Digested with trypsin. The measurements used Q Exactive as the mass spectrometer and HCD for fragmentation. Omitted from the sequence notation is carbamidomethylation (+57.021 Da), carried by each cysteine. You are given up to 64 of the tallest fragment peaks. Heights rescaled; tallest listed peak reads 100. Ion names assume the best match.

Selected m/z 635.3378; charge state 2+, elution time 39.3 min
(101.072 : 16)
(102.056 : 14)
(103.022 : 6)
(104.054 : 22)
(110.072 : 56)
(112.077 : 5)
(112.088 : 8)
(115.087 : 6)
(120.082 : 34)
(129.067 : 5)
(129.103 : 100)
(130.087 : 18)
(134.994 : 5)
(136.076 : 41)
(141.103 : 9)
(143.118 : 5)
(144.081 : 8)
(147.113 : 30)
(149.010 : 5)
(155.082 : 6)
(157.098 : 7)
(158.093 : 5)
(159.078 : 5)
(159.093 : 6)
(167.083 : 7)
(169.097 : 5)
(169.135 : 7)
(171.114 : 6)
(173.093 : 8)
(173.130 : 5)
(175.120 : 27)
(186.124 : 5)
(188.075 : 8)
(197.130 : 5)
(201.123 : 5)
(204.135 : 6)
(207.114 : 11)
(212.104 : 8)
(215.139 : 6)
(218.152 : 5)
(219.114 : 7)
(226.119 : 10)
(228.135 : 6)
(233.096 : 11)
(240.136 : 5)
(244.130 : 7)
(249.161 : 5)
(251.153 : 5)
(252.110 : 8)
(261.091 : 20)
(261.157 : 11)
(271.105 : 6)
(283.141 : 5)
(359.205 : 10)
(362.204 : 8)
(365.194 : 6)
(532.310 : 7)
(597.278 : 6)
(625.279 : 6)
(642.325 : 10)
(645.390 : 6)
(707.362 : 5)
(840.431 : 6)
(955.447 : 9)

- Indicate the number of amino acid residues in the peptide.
  Residues: 11.

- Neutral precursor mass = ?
  First m/z − 1.00728, then × 2: 1268.661 Da.

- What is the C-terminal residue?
  K, lysine.

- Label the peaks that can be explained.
  E immonium 102.056, M immonium 104.054, H immonium 110.072, y1-H2O 129.103, y1-NH3 130.087, y1 147.113, a2 233.096, y2-NH3 244.130, b2 261.091, y2 261.157, y3 362.204, internal LNH 365.194, y5 532.310, b5 625.279, y6 645.390

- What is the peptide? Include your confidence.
  MELNHIGITNK - firm, 99%

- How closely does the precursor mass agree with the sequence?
  m/z calculated: 635.3346. Resulting error: +5.0 ppm.

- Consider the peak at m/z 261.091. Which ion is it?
  At m/z 261.091: b2, corresponding to the first 2 residues (ME), charge 1+.